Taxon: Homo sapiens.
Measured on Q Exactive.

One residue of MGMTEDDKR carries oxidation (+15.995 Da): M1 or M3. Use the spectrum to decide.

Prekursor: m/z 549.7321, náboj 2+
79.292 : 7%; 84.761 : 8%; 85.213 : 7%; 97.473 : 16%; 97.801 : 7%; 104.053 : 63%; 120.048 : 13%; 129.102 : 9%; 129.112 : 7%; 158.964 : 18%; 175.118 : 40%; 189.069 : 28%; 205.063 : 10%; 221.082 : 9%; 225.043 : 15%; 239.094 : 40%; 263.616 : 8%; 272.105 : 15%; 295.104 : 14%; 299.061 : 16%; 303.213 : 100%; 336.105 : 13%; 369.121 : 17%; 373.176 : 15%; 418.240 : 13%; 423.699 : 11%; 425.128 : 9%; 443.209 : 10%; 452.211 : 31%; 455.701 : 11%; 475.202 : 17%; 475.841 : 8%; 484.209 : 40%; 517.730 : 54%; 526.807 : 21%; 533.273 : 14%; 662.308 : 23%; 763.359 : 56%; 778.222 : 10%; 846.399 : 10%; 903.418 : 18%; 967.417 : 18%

So it is M3: MGM(ox)TEDDKR. For b2 at 189.069, y8++ at 484.209 and y8 at 967.417, M3 gives a match and placement on M1 gives none.

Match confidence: 0.99
What each peak is: 303.213 [y2]; 104.053 [M immonium]; 763.359 [y6]; 517.730 [p-CH4SO++]; 484.209 [y8++]; 175.118 [y1]; 452.211 [y8-CH4SO++]; 189.069 [b2]; 662.308 [y5]; 967.417 [y8]; 903.418 [y8-CH4SO]; 475.202 [y8-H2O++]; 373.176 [y6-H2O++]; 272.105 [b3-CH4SO]; 533.273 [y4]; 336.105 [b3]; 418.240 [y3]; 423.699 [y7-CH4SO++]; 455.701 [y7++]; 846.399 [y7-CH4SO]; 205.063 [internal GM(ox)]; 129.112 [R immonium]